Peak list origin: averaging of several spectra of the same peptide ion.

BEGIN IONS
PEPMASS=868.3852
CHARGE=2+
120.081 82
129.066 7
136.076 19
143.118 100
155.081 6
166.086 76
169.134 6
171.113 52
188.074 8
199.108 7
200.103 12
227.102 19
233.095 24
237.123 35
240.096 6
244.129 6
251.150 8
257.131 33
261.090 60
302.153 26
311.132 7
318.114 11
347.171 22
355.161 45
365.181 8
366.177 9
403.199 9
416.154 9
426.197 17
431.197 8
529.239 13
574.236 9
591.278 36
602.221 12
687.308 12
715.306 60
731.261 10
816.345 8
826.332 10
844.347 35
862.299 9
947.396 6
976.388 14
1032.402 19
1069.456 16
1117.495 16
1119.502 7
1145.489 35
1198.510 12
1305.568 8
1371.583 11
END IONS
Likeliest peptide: GIMEGEYDHLPEQAF (99%)
Modified residues: none | Calculated monoisotopic mass: 1734.7559 Da | Bonds covered: 9 of 14 | Species: Escherichia coli
Peaks accounted for:
143.118 a2
120.081 imm F
166.086 y1
261.090 int ME
171.113 b2
355.161 int PEQ
591.278 y5
1145.489 b10
237.123 y2
302.153 b3
233.095 int ME-28
347.171 y3-18
227.102 int PE
1032.402 b9
136.076 imm Y
426.197 int PEQA
1117.495 a10
529.239 int YDHL
200.103 int QA
318.114 int MEG
1371.583 b12
416.154 int YDH
403.199 a4
366.177 int DHL
1305.568 y11
251.150 int HL
365.181 y3
431.197 b4
1119.502 y9
199.108 int PE-28

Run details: Sample from Escherichia coli. For these spectra the fragmentation method was HCD.